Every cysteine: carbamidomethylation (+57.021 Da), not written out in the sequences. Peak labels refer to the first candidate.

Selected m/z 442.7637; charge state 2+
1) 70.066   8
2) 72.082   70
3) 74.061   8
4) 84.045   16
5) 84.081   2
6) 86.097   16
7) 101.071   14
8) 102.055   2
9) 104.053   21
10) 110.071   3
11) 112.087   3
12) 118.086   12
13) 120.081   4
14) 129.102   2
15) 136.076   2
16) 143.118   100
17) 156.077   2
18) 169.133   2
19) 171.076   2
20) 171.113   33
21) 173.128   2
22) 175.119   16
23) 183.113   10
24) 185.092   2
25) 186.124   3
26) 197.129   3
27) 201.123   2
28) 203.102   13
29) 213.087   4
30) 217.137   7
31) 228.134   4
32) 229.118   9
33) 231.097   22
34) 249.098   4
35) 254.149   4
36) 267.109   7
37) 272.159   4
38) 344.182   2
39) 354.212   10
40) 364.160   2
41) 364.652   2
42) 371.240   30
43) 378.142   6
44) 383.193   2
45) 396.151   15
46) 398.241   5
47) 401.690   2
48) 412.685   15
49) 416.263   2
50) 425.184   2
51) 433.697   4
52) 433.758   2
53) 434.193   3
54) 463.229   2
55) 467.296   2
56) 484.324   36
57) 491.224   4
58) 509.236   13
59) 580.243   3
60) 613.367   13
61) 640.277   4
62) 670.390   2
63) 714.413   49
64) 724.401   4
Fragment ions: 175.12 = y1, 371.24 = y3, 484.32 = y4, 613.37 = y5, 714.41 = y6, 171.11 = b2, 272.16 = b3, 354.21 = y3-NH3, 467.30 = y4-NH3, 398.24 = y7-H2O++, 254.15 = b3-H2O, 383.19 = b4-H2O, 143.12 = a2, 433.76 = precursor-H2O++, 169.13 = internal PV-CO, 173.13 = internal VT-CO, 183.11 = internal VT-H2O, 197.13 = internal PV, 201.12 = internal VT, 203.10 = internal TE-CO, 213.09 = internal TE-H2O, 231.10 = internal TE, 344.18 = internal TEL, 70.07 = Imm-P, 72.08 = Imm-V, 74.06 = Imm-T, 84.05 = Imm-E-H2O, 86.10 = Imm-L/I, 102.06 = Imm-E, 112.09 = Imm-R-NH3
Possible sequences:
- AVTELPVR, high
Elemental formula: C39H69N11O12
Mass error: +0.1 ppm
Share of listed intensity explained: 73%
Bonds covered: 5 of 7
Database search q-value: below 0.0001
Protein's organism: Caulobacter vibrioides

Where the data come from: Sample origin: Caulobacter vibrioides. Conditions of this sample: strain: NA1000 derivative; material: cells; extract: anti-FLAG co-immunoprecipitation after formaldehyde crosslinking. The digest was prepared with trypsin. Mass spectrometer Q Exactive Plus, fragmentation HCD.